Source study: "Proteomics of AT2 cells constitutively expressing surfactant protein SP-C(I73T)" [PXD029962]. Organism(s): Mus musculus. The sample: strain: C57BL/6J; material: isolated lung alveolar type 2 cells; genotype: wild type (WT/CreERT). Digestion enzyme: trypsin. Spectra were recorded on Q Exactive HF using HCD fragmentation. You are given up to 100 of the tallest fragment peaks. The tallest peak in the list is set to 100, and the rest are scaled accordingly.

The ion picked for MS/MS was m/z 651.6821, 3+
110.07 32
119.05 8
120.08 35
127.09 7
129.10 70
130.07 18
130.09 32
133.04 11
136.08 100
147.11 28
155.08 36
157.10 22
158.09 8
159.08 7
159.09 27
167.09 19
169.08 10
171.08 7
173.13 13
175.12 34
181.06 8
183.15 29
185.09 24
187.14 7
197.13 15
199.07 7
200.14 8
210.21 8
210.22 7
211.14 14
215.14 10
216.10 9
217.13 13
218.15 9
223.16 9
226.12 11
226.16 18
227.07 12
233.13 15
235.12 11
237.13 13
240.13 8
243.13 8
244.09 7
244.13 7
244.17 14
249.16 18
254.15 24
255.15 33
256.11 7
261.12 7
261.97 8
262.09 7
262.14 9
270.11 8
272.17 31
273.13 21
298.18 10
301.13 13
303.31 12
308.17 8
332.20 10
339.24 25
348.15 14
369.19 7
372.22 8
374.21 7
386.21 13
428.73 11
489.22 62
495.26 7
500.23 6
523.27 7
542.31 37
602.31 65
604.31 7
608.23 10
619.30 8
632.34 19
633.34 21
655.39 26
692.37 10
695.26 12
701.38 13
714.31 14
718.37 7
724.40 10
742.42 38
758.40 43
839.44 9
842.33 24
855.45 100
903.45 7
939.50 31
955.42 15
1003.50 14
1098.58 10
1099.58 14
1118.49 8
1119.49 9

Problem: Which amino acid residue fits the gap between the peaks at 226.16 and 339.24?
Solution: Here the gap is 113.08, a match for leucine or isoleucine (L/I) with its residue mass of 113.08.

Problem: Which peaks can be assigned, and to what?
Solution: 175.12 (y(1)), 272.17 (y(2)), 489.22 (y(4)), 602.31 (y(5)), 701.38 (y(6)), 758.40 (y(7)), 855.45 (y(8)), 226.16 (b(2)), 339.24 (b(3)), 742.42 (b(7)), 1098.58 (b(10)), 158.09 (y(1)-NH3), 255.15 (y(2)-NH3), 724.40 (b(7)-H2O), 254.15 (internal PGV), 270.11 (internal DPG), 298.18 (internal PIS), 133.04 (imm(C(cam)))

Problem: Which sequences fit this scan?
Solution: KPISTTNLQDPGVLGC[Carbamidomethyl]PR
Confidence: very strong

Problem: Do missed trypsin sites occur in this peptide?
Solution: No, none.

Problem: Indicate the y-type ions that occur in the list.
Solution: y1, y2, y4, y5, y6, y7 and y8.